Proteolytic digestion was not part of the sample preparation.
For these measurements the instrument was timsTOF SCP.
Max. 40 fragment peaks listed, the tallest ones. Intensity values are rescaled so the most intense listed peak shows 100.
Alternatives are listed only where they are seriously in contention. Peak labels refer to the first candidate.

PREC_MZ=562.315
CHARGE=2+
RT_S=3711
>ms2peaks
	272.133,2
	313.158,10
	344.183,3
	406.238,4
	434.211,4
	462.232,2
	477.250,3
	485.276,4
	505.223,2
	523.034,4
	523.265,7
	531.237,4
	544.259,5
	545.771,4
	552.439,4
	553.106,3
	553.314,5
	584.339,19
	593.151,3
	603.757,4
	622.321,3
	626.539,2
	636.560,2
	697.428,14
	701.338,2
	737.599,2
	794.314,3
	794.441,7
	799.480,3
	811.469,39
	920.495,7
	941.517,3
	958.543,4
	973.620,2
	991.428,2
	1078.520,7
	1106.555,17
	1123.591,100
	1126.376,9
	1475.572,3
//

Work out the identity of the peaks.
313.158 y2 +FF, 485.276 b4, 584.339 b5 +V, 697.428 b6 +L, 811.469 b7 +N, 406.238 b7^2+, 958.543 b8 +F, 523.265 y4-NH3, 622.321 y5-NH3, 794.441 b7-NH3, 941.517 b8-NH3, 553.314 precursor-H2O^2+

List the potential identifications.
{"KNLEVLNFF": "99%"}

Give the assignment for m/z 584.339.
The signal at m/z 584.339 corresponds to b5, namely the first 5 residues (KNLEV), charge 1+.

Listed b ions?
b4, b5, b6, b7 and b8.

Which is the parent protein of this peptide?
Ras suppressor protein 1 (RSU1, Q15404), residues 63 to 71.

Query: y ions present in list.
y2.